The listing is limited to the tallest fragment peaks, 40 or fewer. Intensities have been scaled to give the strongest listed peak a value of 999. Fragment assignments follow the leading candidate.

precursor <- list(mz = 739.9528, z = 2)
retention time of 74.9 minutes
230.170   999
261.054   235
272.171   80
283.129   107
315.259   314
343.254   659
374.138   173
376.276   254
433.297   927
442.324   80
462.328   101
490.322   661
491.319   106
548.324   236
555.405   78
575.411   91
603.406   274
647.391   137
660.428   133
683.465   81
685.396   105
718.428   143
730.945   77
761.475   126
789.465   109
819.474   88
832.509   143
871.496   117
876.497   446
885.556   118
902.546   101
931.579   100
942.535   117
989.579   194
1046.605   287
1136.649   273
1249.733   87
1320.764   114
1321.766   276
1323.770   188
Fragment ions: 376.276 (y1+), 433.297 (y2+), 548.324 (y3+), 647.391 (y4+), 718.428 (y5+), 819.474 (y6+), 876.497 (y7+), 989.579 (y8+), 1136.649 (y9+), 343.254 (b1+), 490.322 (b2+), 603.406 (b3+), 660.428 (b4+), 761.475 (b5+), 832.509 (b6+), 931.579 (b7+), 1046.605 (b8+), 315.259 (a1+), 462.328 (a2+), 575.411 (a3+), 730.945 (precursor-H2O++), 230.170 (intact tag)
Possible sequences:
1. (tmt)-LFIGTAVDGK(tmt): 99%
PTMs: a TMT 6/10/11-plex tag on the N-terminus and a TMT 6/10/11-plex tag on K10
Molecular formula: C63[13C]8H117N13[15N]2O18
Monoisotopic mass: 1477.8910 Da
Mass error: +0.0 ppm
Matched intensity: 75%
Measured neutral mass: 1477.891 Da
Order not shown by the fragments: none

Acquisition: The study's record names Homo sapiens and Mus musculus. Conditions of this sample: method: TMT isobaric labelling, high pH reversed-phase fractionation, nanoLC-MS/MS DDA; fraction: fraction 7. Enzymatic digestion was performed using trypsin. For these spectra the fragmentation method was HCD.